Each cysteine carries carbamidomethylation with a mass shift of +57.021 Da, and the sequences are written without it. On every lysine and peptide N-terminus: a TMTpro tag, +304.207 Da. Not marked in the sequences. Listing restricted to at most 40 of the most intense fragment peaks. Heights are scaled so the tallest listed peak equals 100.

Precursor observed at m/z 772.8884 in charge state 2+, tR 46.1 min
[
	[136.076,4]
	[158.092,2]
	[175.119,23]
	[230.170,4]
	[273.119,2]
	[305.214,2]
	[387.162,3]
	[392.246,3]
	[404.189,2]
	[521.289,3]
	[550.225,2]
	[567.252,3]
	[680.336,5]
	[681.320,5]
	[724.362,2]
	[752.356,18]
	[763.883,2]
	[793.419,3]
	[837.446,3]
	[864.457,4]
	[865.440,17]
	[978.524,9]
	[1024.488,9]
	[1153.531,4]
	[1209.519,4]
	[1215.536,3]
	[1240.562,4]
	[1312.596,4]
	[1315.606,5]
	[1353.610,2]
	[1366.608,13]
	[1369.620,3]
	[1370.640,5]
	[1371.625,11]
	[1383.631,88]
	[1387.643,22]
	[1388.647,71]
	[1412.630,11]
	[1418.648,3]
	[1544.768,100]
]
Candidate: SECAILYNDR, probability 0.99
Formula: C59[13C]7H106N16[15N]2O22S
Calculated mass: 1543.7625 Da
Precursor error: -0.2 ppm
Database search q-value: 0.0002
Source protein: Dual specificity calcium/calmodulin-dependent 3',5'-cyclic nucleotide phosphodiesterase 1B (Pde1b, Q01066)
Residues: 279-288
Protein's organism: Rattus norvegicus
Measured neutral mass: 1543.762 Da
What each peak is: 136.076: immonium Y, 158.092: y1-NH3, 175.119: y1, 273.119: y2-NH3, 305.214: cleaved tag, 387.162: y3-NH3, 392.246: b1, 404.189: y3, 521.289: b2, 550.225: y4-NH3, 567.252: y4, 680.336: y5, 681.320: b3, 724.362: a4, 752.356: b4, 763.883: prec-H2O^2, 793.419: y6, 837.446: a5, 864.457: y7, 865.440: b5, 978.524: b6, 1024.488: y8, 1153.531: y9, 1544.768: prec

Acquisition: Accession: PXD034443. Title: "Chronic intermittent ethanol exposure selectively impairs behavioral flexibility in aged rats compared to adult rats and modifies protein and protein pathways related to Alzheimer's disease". The sample was sourced from Rattus norvegicus. Recorded for this sample: material: hippocampus; time: young adult (8 weeks old at start); tmt mix: ethanol gavage and water gavage rats; fraction: 16. The peptides result from digestion with trypsin. MS used: Q Exactive HF.